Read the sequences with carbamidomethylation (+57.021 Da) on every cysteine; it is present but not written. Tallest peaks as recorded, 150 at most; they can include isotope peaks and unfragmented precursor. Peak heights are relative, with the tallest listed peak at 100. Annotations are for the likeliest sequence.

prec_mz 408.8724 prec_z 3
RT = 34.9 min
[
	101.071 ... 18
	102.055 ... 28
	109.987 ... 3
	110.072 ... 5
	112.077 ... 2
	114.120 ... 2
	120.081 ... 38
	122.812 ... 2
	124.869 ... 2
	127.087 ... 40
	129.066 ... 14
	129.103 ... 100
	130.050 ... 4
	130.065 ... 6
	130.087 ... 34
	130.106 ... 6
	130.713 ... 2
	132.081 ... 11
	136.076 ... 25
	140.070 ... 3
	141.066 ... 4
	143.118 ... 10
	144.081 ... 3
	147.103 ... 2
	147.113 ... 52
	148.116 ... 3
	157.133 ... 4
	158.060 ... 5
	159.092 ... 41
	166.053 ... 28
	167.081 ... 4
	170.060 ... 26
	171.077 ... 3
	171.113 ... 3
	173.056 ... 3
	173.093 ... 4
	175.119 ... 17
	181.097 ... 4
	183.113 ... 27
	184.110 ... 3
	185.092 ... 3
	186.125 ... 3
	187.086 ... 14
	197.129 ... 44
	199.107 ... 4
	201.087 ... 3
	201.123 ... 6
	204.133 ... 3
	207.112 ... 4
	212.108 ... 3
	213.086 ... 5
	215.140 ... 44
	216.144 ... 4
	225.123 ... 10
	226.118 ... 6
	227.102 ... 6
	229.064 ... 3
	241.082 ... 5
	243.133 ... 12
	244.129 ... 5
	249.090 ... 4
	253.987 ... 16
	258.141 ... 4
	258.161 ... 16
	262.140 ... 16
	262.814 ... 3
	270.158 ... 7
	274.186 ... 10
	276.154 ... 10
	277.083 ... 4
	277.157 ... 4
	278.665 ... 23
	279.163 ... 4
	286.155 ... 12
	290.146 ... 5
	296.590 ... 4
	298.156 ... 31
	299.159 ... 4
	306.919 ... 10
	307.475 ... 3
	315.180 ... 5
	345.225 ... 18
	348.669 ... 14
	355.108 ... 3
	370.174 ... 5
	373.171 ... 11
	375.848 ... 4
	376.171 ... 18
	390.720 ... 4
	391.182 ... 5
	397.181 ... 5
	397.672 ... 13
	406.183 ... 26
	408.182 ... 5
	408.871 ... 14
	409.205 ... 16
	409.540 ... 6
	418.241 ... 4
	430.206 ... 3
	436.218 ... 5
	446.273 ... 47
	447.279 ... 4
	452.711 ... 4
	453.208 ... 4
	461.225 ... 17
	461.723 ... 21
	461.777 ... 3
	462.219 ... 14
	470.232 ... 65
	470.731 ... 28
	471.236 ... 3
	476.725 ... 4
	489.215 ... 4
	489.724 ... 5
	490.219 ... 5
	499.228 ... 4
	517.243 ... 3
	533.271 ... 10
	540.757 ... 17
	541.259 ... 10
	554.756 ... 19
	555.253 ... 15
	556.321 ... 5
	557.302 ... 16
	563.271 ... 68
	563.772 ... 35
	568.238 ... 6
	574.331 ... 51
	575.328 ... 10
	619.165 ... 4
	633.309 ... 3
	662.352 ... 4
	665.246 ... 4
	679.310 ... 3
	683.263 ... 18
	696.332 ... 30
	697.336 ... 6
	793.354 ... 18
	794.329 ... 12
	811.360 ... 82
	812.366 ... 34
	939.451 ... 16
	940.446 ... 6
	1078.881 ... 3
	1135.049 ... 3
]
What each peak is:
mz,ion
129.103,y1-H2O
811.360,y6
563.271,y8++
470.232,y7++
147.113,y1
159.092,W immonium
563.772,y8++ isotope
130.087,y1-NH3
812.366,y6 isotope
696.332,y5
470.731,y7++ isotope
406.183,y6++
136.076,Y immonium
461.723,y7-NH3++
554.756,y8-NH3++
793.354,y6-H2O
461.225,y7-H2O++
262.140,y2
258.161,a2
409.205,precursor+++ isotope
939.451,y7
555.253,y8-NH3++ isotope
408.871,precursor+++
348.669,y5++
397.672,y6-NH3++
286.155,b2
794.329,y6-NH3
533.271,y4
940.446,y7 isotope
697.336,y5 isotope
409.540,precursor+++ 2nd isotope
244.129,y2-H2O
397.181,y6-H2O++
375.848,y8+++
418.241,y3
679.310,y5-NH3
430.206,WKD internal
148.116,y1 isotope
471.236,y7++ 2nd isotope
Ranked matches:
* VWKDYDRDK: near certain
Modifications: none | Molecular formula: C55H81N15O17 | Bonds covered: 8 of 8 | From protein: Reticulocalbin-1 (RCN1, Q15293) | Residues: 123-131 | Organism: Homo sapiens | Residues whose order the peaks leave open: none

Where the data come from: The sample was taken from Homo sapiens. Sample details: material: colorectal tissue, microdissected cells (FFPE); clinical group: cancer. Enzymatic digestion was performed using trypsin. Tandem mass spectra were obtained by HCD.